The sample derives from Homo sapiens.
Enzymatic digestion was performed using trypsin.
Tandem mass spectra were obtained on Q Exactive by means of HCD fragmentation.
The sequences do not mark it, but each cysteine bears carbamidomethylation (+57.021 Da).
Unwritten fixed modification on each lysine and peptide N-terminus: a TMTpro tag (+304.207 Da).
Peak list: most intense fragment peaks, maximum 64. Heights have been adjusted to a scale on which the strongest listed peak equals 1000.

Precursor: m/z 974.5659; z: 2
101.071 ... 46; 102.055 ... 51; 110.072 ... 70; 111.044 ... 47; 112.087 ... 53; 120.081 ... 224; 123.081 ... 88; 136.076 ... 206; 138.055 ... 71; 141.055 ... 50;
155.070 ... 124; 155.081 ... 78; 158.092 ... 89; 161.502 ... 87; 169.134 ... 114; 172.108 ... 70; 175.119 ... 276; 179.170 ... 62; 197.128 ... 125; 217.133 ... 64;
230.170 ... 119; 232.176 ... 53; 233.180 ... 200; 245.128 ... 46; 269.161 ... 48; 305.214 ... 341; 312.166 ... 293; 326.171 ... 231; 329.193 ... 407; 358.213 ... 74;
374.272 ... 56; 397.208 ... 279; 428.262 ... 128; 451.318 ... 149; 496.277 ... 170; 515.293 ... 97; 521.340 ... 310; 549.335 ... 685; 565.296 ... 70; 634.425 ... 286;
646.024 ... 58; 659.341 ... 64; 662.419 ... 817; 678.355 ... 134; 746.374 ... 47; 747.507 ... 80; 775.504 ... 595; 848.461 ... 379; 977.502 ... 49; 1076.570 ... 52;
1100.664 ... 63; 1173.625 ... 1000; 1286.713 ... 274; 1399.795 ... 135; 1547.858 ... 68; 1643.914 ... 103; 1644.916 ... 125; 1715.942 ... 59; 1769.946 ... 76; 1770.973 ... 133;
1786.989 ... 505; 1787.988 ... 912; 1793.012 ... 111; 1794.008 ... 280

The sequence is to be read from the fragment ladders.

At charge 2+, a precursor m/z of 974.5659 gives a neutral mass of 1947.117 Da.

y ladder, read from the C-terminal end, beginning with water plus a proton (19.018):
y1 175.119: +156.101 = R
y3 329.193: +154.074 = tentatively G + P, order unknown
y4 428.262: +99.069 = V
y5 515.293: +87.031 = S
y6 678.355: +163.062 = Y
y8 848.461: +170.106 = tentatively A + V, or G + L/I, order unknown
y9 977.502: +129.041 = E
y10 1076.570: +99.068 = V
y11 1173.625: +97.055 = P
y12 1286.713: +113.088 = L/I
y13 1399.795: +113.082 = L/I
From the last y ion to the intact peptide (MH+): 548.33 = tentatively F + P, or L/I + M, after taking off the terminal +304.21, order unknown

From the N-terminus, the b series, with one proton (1.007) as its origin:
b2 549.335: +548.328 = tentatively F + P, or L/I + M, after taking off the terminal +304.21, order unknown
b3 662.419: +113.084 = L/I
b4 775.504: +113.085 = L/I
b 1100.664: +325.160 = an unread stretch

Combined: [548.328]LLPVE[170.106]YSV[154.074]R. These steps give only the mass of each gap. Each L may be isoleucine.

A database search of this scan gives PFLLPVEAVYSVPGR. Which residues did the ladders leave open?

548.328 = [TMTpro]-PF (calculated 548.328)
170.106 = AV (calculated 170.106)
154.074 = PG (calculated 154.074)
The whole peptide comes to 1947.115 Da, against 1947.117 measured.

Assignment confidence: firm
Fragment ions: y(1) = 175.12; y(3) = 329.19; y(4) = 428.26; y(5) = 515.29; y(6) = 678.36; y(8) = 848.46; y(9) = 977.50; y(10) = 1076.57; y(11) = 1173.63; y(12) = 1286.71; y(13) = 1399.80; b(2) = 549.34; b(3) = 662.42; b(4) = 775.50; b(7) = 1100.66; y(1)-NH3 = 158.09; y(3)-NH3 = 312.17; a(1) = 374.27; a(2) = 521.34; a(3) = 634.43; a(4) = 747.51; internal-PG = 155.08; internal-PV-CO = 169.13; internal-PV = 197.13; internal-PVE = 326.17; internal-PVEA = 397.21; internal-PVEAV = 496.28; internal-PVEAVY = 659.34; Imm-E = 102.06; Imm-R-NH3 = 112.09; Imm-F = 120.08; Imm-Y = 136.08; intact tag = 305.21